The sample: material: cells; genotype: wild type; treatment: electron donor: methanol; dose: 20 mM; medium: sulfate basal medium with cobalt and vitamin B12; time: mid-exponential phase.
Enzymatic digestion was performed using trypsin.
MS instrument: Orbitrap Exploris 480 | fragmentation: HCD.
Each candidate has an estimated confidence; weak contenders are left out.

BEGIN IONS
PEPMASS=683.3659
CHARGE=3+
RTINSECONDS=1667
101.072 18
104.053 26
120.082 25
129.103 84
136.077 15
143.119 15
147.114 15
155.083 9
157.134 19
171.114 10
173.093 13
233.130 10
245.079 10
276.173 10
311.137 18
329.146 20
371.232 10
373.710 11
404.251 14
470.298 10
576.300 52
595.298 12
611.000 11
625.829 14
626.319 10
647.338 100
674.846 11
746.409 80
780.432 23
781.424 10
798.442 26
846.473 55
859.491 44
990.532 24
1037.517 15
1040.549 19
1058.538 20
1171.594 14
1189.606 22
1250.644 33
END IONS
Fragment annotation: y1 at 147.114, y3 at 404.251, y5 at 576.300, y6 at 647.338, y7 at 746.409, y7++ at 373.710, y8 at 859.491, y9 at 990.532, y11 at 1250.644, y11++ at 625.829, b3 at 329.146, b7 at 798.442, b9 at 1058.538, b10 at 1189.606, b10++ at 595.298, y1-H2O at 129.103, b3-H2O at 311.137, b7-H2O at 780.432, b7-NH3 at 781.424, b9-H2O at 1040.549, b10-H2O at 1171.594, a2 at 173.093, internal VA-CO at 143.119, internal VA at 171.114, internal EKI at 371.232, internal VEKI at 470.298, imm Q at 101.072, imm M at 104.053, imm Y at 136.077
Possible peptides:
1) EAQVEKIPYMLVAGDKEK (99%)
Calculated monoisotopic mass: 2047.0660 Da
Error: +4.8 ppm
Matched intensity: 81%
Bonds covered: 9 of 17
Protein: Threonine--tRNA ligase (thrS, A0A4P6HMY1)
Location: 583-600
Neutral mass: 2047.076 Da